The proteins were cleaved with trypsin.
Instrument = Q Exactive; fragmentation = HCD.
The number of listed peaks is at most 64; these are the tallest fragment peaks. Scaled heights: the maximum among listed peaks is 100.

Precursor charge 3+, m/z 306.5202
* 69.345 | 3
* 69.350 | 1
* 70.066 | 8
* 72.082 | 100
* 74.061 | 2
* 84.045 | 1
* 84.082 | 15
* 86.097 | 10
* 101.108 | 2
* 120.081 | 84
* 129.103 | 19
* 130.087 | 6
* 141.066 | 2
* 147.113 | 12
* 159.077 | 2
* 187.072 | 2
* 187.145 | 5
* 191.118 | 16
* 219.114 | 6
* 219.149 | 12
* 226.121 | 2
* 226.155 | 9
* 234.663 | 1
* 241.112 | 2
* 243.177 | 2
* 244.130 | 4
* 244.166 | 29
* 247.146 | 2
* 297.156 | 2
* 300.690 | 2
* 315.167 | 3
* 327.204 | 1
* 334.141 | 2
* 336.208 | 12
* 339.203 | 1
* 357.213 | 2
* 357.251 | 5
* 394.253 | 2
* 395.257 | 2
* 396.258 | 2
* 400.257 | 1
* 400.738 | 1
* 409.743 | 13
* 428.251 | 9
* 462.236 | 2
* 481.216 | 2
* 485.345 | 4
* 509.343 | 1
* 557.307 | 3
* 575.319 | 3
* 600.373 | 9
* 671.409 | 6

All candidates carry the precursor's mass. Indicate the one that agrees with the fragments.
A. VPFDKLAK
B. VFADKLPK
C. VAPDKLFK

B - VFADKLPK. The counts of b and y ions that match are 3 for A, 12 for B and 3 for C.

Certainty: 99%
Marked peaks:
V immonium: 72.08
F immonium: 120.08
y2: 244.17
y1-H2O: 129.10
int FA-CO: 191.12
K-NH3 immonium: 84.08
y7²⁺: 409.74
y1: 147.11
a2: 219.15
y6²⁺: 336.21
L/I immonium: 86.10
y5: 600.37
int ADKL: 428.25
y2-H2O: 226.16
P immonium: 70.07
y6: 671.41
int FA: 219.11
y1-NH3: 130.09
y3: 357.25
int DK: 244.13
y4: 485.35
int ADK: 315.17
int DKL: 357.21
y1²⁺: 74.06
b2: 247.15
int AD-CO: 159.08
int FAD: 334.14
y5²⁺: 300.69
int AD: 187.07
int FADK: 462.24
K immonium: 101.11
y4²⁺: 243.18
y6-H2O²⁺: 327.20
y4-NH3²⁺: 234.66
y7-H2O²⁺: 400.74